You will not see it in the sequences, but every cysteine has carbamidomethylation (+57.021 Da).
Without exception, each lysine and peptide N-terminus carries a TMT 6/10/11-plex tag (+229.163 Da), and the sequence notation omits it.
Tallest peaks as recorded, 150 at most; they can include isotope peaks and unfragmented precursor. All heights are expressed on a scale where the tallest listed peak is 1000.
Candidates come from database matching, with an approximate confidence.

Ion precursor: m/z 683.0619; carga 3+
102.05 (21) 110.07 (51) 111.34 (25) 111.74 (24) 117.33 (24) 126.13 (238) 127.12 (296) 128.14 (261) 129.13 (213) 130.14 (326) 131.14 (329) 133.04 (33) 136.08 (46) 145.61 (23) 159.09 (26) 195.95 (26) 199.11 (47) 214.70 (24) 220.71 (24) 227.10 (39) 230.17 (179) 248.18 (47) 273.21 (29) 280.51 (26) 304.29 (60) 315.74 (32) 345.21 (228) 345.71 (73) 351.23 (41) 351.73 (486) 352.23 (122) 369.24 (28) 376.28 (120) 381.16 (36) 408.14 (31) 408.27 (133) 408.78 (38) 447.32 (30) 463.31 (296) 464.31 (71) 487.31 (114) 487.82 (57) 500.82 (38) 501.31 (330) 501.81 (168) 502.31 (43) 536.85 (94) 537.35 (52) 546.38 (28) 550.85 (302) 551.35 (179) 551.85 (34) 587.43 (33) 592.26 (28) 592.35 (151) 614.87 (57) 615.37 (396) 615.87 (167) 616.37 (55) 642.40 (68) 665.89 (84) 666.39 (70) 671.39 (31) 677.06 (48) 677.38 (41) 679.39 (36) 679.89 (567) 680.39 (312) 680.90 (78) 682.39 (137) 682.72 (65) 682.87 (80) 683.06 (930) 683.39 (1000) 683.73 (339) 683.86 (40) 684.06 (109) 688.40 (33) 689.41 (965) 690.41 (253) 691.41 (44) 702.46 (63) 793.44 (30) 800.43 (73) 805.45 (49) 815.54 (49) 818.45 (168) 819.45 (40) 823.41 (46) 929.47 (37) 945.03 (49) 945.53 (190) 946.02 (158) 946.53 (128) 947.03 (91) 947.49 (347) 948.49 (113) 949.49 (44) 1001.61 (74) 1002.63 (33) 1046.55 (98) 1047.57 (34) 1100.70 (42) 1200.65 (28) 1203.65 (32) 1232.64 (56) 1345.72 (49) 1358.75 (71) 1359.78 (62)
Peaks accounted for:
376.28 y1
463.31 y2
592.35 y3
689.41 y4
345.21 y4++
818.45 y5
947.49 y6
1046.55 y7
1232.64 y8
1345.72 y9
587.43 b1
702.46 b2
351.73 b2++
815.54 b3
408.27 b3++
501.31 b4++
1100.70 b5
550.85 b5++
615.37 b6++
679.89 b7++
671.39 y4-H2O
800.43 y5-H2O
929.47 y6-H2O
677.06 precursor-H2O+++
683.06 precursor+++
199.11 int. EP-CO
227.10 int. EP
102.05 immonium E
159.09 immonium W
230.17 whole tag
126.13 reporter
127.12 reporter
128.14 reporter
129.13 reporter
130.14 reporter
131.14 reporter
345.71 y4++ iso1
352.23 b2++ iso1
408.78 b3++ iso1
464.31 y2 iso1
501.81 b4++ iso1
502.31 b4++ iso2
551.35 b5++ iso1
551.85 b5++ iso2
615.87 b6++ iso1
616.37 b6++ iso2
680.39 b7++ iso1
680.90 b7++ iso2
683.39 precursor+++ iso1
683.73 precursor+++ iso2
684.06 precursor+++ iso3
690.41 y4 iso1
691.41 y4 iso2
819.45 y5 iso1
948.49 y6 iso1
949.49 y6 iso2
Rank 1: KDIWVEEPESK (99%)
Modifications: only the fixed ones | Formula: C85[13C]12H154N17[15N]3O27 | Monoisotopic mass: 2046.1606 Da | Mass error: +1.6 ppm | Matched intensity: 80% | Cleavages seen: 10 of 10 | Protein match: Amine oxidase [flavin-containing] A (Maoa, P21396) | Protein's organism: Rattus norvegicus | Measured neutral mass: 2046.164 Da | Order taken from the database: none

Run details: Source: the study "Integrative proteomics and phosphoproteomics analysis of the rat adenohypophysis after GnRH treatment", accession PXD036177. Origin (species): Rattus norvegicus. Recorded for this sample: material: adenohypophysis; multiplexed conditions: negative control and GnRH (gonadorelin) treated. The proteins underwent trypsin digestion. How were the spectra acquired? On Q Exactive HF, using HCD.